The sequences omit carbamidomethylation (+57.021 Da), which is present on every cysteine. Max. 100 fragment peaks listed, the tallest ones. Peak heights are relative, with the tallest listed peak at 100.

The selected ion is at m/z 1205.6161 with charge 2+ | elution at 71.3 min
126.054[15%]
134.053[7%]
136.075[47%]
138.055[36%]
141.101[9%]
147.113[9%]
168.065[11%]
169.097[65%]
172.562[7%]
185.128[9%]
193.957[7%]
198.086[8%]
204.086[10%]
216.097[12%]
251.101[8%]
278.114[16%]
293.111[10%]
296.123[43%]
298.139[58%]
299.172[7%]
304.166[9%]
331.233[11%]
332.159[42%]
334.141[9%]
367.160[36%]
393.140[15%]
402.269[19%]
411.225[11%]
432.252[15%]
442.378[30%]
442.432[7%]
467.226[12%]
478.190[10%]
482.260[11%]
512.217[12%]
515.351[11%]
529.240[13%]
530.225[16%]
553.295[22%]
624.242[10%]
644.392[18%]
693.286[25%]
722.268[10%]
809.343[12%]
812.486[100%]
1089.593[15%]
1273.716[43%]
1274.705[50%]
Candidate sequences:
1. QSPAYYENAIAINYPAELAAIK	0.90
Modified residues: none
Theoretical neutral mass: 2409.2216 Da
Intensity explained: 70%
From protein: Peptidase S9 prolyl oligopeptidase catalytic domain-containing protein (HMPREF9195_01366, A0AA87NQJ8)
Location: 200-221
Stretches of unproven order: Q1-S2, P3-I10, A11-I12, N13-Y14, P15-A16, A20-I21
Peak identities:
- 136.075: Imm-Y
- 141.101: int. PA-CO
- 147.113: y1
- 169.097: int. PA
- 185.128: int. AI
- 198.086: b2-H2O
- 216.097: b2
- 278.114: int. NY
- 293.111: int. YE
- 296.123: b3-NH3
- 298.139: int. PAE
- 299.172: int. NAI
- 331.233: y3
- 332.159: int. PAY
- 367.160: b4-NH3
- 402.269: y4
- 411.225: int. PAEL
- 478.190: int. YENA
- 482.260: int. PAELA
- 515.351: y5
- 529.240: b5-H2O
- 530.225: b5-NH3
- 553.295: int. PAELAA
- 644.392: y6
- 693.286: b6-NH3
- 812.486: y8
- 1089.593: y10
- 1273.716: y12

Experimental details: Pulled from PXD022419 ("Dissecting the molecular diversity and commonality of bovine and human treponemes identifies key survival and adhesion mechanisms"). The sample: material: cell pellet. The protein sample was treated with trypsin for digestion. Measured on Q Exactive.